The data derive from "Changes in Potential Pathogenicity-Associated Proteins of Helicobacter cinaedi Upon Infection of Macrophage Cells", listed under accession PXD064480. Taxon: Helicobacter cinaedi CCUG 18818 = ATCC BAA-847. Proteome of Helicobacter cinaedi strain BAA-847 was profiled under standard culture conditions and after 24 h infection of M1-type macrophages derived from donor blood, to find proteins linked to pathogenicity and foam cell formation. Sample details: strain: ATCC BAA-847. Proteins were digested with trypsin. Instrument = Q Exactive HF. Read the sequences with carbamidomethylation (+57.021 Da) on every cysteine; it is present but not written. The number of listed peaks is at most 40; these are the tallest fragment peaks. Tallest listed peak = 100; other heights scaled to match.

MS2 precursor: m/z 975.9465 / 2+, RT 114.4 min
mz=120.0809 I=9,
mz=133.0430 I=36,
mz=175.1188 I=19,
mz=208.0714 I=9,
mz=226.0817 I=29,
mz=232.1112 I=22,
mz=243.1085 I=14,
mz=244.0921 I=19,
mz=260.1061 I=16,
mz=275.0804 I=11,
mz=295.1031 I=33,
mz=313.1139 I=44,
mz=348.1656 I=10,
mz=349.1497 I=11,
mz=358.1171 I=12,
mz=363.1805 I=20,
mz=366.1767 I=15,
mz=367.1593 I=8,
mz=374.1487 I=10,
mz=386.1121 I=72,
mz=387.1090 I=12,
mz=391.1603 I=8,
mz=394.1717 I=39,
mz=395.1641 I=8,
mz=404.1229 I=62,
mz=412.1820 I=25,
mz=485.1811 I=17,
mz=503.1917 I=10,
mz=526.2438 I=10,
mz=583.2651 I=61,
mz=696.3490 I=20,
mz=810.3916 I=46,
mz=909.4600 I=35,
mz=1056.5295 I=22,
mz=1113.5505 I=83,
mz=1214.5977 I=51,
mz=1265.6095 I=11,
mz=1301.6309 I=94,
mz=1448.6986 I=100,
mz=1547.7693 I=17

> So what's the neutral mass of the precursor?
It is 1949.878 Da, since (m/z − 1.00728) × 2 gives that value.

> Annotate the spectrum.
175.1188 → y1
363.1805 → y3
526.2438 → y4
583.2651 → y5
696.3490 → y6
810.3916 → y7
909.4600 → y8
1056.5295 → y9
1113.5505 → y10
1214.5977 → y11
1301.6309 → y12
1448.6986 → y13
1547.7693 → y14
244.0921 → b2
404.1229 → b3
503.1917 → b4
226.0817 → b2-H2O
386.1121 → b3-H2O
485.1811 → b4-H2O
232.1112 → internal CV-CO
260.1061 → internal CV
275.0804 → internal NC
374.1487 → internal NCV
120.0809 → imm. F
133.0430 → imm. C(cam)

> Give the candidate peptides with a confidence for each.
{"ENCVFSTGFVNIGYGMR": "confident, 99%"}

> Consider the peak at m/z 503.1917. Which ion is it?
mz=503.1917; ion=b4; description=the first 4 residues (ENCV), charge 1+